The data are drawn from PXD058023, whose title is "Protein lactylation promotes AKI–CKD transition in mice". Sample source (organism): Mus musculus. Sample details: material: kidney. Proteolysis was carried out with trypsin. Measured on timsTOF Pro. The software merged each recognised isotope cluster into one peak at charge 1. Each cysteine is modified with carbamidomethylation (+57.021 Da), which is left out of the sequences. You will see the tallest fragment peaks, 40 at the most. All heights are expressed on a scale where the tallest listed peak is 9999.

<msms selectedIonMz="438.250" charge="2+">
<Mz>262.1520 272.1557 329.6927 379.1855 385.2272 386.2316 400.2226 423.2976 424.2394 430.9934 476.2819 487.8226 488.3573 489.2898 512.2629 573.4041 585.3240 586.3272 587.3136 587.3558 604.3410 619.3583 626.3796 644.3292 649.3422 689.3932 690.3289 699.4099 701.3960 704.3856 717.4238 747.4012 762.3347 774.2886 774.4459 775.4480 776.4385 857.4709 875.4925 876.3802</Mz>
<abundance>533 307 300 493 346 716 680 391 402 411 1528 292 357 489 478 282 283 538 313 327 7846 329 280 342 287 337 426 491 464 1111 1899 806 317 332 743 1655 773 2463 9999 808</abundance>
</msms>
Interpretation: TGIQK[+86.0368]SR (high)
Theoretical neutral mass: 874.4872 Da
Intensity explained: 62%
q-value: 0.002
Organism: Mus musculus
Assigned peaks: 262.1520 = y2 | 272.1557 = b3 | 400.2226 = b4 | 476.2819 = y3 | 586.3272 = y4-18 | 587.3136 = y4-17 | 604.3410 = y4 | 699.4099 = y5-18 | 701.3960 = b6 | 717.4238 = y5 | 774.4459 = y6 | 875.4925 = prec